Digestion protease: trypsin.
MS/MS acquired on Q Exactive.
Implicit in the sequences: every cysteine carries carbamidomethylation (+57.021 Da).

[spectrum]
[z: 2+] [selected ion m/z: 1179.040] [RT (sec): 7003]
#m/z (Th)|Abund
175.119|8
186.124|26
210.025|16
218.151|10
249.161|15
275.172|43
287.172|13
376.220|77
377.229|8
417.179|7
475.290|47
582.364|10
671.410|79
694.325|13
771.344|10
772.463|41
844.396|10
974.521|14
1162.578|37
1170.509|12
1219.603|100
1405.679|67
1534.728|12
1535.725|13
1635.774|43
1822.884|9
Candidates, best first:
1. LYDGSWTEWGGMSDTPVVTGKA, 0.99
PTMs: none; Elemental formula: C105H153N25O35S; Share of listed intensity explained: 88%; Bonds covered: 12 of 21; Observed mass: 2356.065 Da
Assigned peaks: 186.124 GK internal, 218.151 y2, 249.161 a2, 275.172 y3, 287.172 TGK internal, 376.220 y4, 417.179 WTE internal, 475.290 y5, 582.364 PVVTGK internal, 671.410 y7, 772.463 y8, 974.521 y10, 1162.578 y12, 1219.603 y13, 1405.679 y14, 1534.728 y15, 1535.725 y15+i, 1635.774 y16